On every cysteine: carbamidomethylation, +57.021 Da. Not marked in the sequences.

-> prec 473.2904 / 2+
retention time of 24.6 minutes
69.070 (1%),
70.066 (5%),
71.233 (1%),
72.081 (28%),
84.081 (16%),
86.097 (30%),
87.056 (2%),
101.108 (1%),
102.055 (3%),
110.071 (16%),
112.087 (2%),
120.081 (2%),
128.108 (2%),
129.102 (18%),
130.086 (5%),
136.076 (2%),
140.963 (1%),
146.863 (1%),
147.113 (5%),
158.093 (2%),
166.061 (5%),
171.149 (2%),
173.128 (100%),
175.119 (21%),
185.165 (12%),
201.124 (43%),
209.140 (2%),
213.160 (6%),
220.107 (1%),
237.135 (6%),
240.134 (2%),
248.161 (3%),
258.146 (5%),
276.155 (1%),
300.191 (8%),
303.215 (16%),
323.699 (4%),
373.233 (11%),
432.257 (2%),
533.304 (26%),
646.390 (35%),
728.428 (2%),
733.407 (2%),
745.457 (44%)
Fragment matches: 175.12 = y1, 303.22 = y2, 432.26 = y3, 533.30 = y4, 646.39 = y5, 323.70 = y5++, 745.46 = y6, 373.23 = y6++, 201.12 = b2, 300.19 = b3, 158.09 = y1-NH3, 728.43 = y6-NH3, 173.13 = a2, 185.17 = int(IV-CO), 213.16 = int(IV), 240.13 = int(EK-H2O), 258.15 = int(EK), 72.08 = Imm-V, 84.08 = Imm-K-NH3, 86.10 = Imm-L/I, 101.11 = Imm-K, 102.06 = Imm-E, 112.09 = Imm-R-NH3
Peptide matches:
1. SIVLTEKR (0.99)
Mods: none
Elemental formula: C41H76N12O13
Protein match: Uncharacterized protein (DPMN_105037, A0A9D4HGB3)
Species: Dreissena polymorpha

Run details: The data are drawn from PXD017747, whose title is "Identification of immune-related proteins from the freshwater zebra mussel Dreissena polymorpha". Taxonomy: Dreissena polymorpha. Proteolysis: trypsin. The instrument in this experiment was Q Exactive HF.